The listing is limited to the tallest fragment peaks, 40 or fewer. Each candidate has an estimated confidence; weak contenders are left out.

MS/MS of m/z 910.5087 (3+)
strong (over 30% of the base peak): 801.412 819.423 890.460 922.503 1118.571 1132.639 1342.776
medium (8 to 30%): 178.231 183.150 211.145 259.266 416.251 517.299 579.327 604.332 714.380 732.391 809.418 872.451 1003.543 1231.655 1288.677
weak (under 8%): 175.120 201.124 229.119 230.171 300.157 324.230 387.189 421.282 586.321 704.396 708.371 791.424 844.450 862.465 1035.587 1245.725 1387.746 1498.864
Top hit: (tmt)-WTSQSALDLGVPLPIITESVFAR
Assignment confidence: 0.99
Mods: a TMT 6/10/11-plex tag on the N-terminus
Calculated monoisotopic mass: 2728.5003 Da
Mass error: +1.5 ppm
Explained intensity: 96%
Bond coverage: 19 of 22
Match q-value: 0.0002
Taxon: Bacillus subtilis
Precursor neutral mass: 2728.504 Da
What each peak is: 175.120 = y1, 579.327 = y5, 708.371 = y6, 809.418 = y7, 922.503 = y8, 1035.587 = y9, 1132.639 = y10, 1245.725 = y11, 1342.776 = y12, 1498.864 = y14, 416.251 = b1, 517.299 = b2, 604.332 = b3, 732.391 = b4, 819.423 = b5, 890.460 = b6, 1003.543 = b7, 1118.571 = b8, 1231.655 = b9, 1288.677 = b10, 1387.746 = b11, 586.321 = b3-H2O, 714.380 = b4-H2O, 801.412 = b5-H2O, 872.451 = b6-H2O, 704.396 = a4, 791.424 = a5, 862.465 = a6, 183.150 = int PL-CO, 201.124 = int LD-CO, 211.145 = int PL, 229.119 = int LD, 300.157 = int ALD, 324.230 = int LPI, 387.189 = int SALD, 421.282 = int PLPI, 230.171 = intact tag

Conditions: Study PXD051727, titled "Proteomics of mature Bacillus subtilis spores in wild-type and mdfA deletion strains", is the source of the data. Biological source: Bacillus subtilis PY79. Sample conditions: strain: PY79; material: mature spores; extract: high pH reversed-phase peptide fraction; fraction: 7. The proteins underwent trypsin digestion. Instrument for these spectra: Orbitrap Fusion.